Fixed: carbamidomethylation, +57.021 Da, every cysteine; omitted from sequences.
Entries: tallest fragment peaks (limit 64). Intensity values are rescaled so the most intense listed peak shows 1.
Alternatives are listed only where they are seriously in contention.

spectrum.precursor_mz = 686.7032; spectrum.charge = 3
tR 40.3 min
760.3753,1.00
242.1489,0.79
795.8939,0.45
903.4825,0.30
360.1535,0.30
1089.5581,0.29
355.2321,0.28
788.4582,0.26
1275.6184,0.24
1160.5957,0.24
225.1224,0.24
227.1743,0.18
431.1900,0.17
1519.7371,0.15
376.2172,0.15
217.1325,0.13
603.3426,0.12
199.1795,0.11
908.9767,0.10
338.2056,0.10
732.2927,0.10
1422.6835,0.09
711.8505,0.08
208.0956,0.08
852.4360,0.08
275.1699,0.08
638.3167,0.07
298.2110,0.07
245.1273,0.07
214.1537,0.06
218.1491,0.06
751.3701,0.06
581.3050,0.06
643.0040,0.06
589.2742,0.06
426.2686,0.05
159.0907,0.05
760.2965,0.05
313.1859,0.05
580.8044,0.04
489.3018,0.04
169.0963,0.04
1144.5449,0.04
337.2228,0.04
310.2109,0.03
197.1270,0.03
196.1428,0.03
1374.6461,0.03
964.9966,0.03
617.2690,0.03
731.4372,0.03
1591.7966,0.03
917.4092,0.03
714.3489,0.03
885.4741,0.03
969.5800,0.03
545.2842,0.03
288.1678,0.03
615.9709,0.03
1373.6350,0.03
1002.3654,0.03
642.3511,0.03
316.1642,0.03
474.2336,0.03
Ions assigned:
y2+: 218.15
y3+: 275.17
y4+: 376.22
y5+: 489.30
y6+: 603.34
y7+: 731.44
y8+: 788.46
y9+: 903.48
y10+: 1089.56
y10++: 545.28
y11+: 1160.60
y11++: 580.80
y12+: 1275.62
y12++: 638.32
y13+: 1422.68
y13++: 711.85
y14+: 1519.74
y14++: 760.38
y15++: 795.89
y16++: 852.44
y17++: 908.98
b2+: 242.15
b3+: 355.23
y9-H2O+: 885.47
y14-H2O++: 751.37
b2-NH3+: 225.12
b3-H2O+: 337.22
b3-NH3+: 338.21
a2+: 214.15
internal AP: 169.10
internal LL-CO: 199.18
internal PF-CO: 217.13
internal LL: 227.17
internal PF: 245.13
internal LLA: 298.21
internal APF: 316.16
internal PFD: 360.15
internal QLLA: 426.27
internal APFD: 431.19
internal PFDAW: 617.27
internal PFDAWD: 732.29
Imm-W: 159.09
y11++ isotope: 581.31
Assignment: LQLLAPFDAWDGKNITGAK
Confidence: near certain
Not ruled out: -
Formula: C95H148N24O27
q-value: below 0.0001

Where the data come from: Sample from Flavobacterium johnsoniae UW101. Protease for the digest: trypsin. Instrument for these spectra: Orbitrap Fusion Lumos.